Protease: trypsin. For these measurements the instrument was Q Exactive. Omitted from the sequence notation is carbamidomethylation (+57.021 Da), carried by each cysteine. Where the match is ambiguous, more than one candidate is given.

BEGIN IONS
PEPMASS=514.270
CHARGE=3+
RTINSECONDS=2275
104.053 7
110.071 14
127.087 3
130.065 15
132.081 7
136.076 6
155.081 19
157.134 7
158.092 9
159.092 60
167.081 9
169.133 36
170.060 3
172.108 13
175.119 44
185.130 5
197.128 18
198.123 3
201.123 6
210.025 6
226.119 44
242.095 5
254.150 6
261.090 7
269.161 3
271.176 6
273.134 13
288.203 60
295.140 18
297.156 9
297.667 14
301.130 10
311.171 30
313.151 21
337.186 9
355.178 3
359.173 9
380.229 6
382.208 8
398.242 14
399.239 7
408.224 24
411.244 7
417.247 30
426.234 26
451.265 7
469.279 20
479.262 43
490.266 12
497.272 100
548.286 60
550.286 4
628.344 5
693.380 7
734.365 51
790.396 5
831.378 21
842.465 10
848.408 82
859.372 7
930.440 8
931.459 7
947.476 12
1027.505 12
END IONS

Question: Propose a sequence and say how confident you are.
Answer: PGASLAPVNWMEIR
Confidence: firm

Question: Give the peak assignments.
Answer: 175.119 = y_1; 288.203 = y_2; 417.247 = y_3; 548.286 = y_4; 734.365 = y_5; 848.408 = y_6; 947.476 = y_7; 155.081 = b_2; 226.119 = b_3; 313.151 = b_4; 426.234 = b_5; 497.272 = b_6; 158.092 = y_1-NH3; 271.176 = y_2-NH3; 399.239 = y_3-H2O; 359.173 = y_5-NH3++; 831.378 = y_6-NH3; 1027.505 = y_8-NH3; 295.140 = b_4-H2O; 408.224 = b_5-H2O; 479.262 = b_6-H2O; 127.087 = a_2; 198.123 = a_3; 398.242 = a_5; 469.279 = a_6; 157.134 = int(LA-CO); 169.133 = int(PV-CO); 185.130 = int(LA); 197.128 = int(PV); 201.123 = int(SL); 261.090 = int(ME); 273.134 = int(NW-CO); 301.130 = int(NW); 311.171 = int(PVN); 382.208 = int(APVN); 104.053 = imm M; 159.092 = imm W

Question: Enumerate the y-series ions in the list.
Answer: y1, y2, y3, y4, y5, y6 and y7.

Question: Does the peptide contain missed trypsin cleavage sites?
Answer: Zero.